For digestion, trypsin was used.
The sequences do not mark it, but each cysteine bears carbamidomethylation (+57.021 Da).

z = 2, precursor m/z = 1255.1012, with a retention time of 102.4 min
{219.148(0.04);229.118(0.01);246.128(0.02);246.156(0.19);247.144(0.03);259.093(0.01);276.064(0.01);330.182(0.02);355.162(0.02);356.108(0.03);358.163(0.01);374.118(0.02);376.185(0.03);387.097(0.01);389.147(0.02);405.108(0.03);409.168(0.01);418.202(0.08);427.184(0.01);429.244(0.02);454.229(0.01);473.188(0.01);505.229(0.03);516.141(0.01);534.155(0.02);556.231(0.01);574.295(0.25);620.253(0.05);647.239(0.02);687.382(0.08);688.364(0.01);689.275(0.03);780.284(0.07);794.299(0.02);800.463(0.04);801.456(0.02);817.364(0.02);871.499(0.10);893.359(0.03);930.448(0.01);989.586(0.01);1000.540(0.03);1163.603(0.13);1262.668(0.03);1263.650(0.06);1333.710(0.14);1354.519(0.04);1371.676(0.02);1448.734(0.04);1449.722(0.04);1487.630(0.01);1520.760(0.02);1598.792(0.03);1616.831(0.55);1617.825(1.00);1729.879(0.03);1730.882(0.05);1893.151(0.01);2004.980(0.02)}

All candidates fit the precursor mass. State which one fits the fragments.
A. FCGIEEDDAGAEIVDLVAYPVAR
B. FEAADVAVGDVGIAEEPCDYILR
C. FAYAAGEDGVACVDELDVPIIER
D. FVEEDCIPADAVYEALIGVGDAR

It's D: FVEEDCIPADAVYEALIGVGDAR.

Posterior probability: 0.99
Explained peaks:
ion	m/z
a2+	219.148
internal VE	229.118
y2+	246.156
b2+	247.144
internal EE	259.093
internal DC	276.064
internal PADA	355.162
internal EED-H2O	356.108
internal VEE	358.163
internal EED	374.118
b3+	376.185
internal EDC-H2O	387.097
internal DCI	389.147
internal EDC	405.108
y4+	418.202
internal PADAV	454.229
internal VEED	473.188
b4+	505.229
y6+	574.295
b5+	620.253
y7+	687.382
b6+	780.284
y8+	800.463
y9+	871.499
b7+	893.359
y10+	1000.540
y11+	1163.603
y12+	1262.668
y13+	1333.710
y14+	1448.734
y16-H2O+	1598.792
y16+	1616.831
y16+ isotope	1617.825
y19+	2004.980